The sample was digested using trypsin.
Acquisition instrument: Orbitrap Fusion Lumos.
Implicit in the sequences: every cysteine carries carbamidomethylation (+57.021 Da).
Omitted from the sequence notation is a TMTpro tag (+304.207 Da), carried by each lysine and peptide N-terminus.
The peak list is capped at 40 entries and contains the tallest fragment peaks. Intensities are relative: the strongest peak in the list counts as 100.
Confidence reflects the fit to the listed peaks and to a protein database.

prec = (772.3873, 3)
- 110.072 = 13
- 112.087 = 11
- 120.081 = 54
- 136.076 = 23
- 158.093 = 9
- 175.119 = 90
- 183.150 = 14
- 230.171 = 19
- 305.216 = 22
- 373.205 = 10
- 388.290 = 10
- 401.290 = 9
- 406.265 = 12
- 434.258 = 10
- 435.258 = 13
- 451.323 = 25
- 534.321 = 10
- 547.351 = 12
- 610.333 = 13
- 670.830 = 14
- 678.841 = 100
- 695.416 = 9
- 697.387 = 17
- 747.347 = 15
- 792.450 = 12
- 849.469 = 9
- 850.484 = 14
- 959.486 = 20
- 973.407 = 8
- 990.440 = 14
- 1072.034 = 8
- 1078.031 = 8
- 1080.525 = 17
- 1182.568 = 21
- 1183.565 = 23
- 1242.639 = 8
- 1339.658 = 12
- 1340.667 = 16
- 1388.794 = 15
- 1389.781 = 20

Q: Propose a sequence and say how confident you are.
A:
1. TQYFDPLRNEYFFDR: almost certain, 99%

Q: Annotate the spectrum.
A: {"R-NH3 immonium": 112.09, "F immonium": 120.08, "Y immonium": 136.08, "y1-NH3": 158.09, "y1": 175.12, "tag ion": 305.22, "b1": 406.27, "b2": 534.32, "PLRNE internal": 610.33, "y10++": 678.84, "b3": 697.39, "y5": 747.35, "b5": 959.49, "y7-NH3": 973.41, "y7": 990.44, "y10-NH3": 1339.66, "y10-NH3 isotope": 1340.67}

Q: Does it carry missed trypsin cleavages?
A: The enzyme failed to cut after R8, giving a count of 1.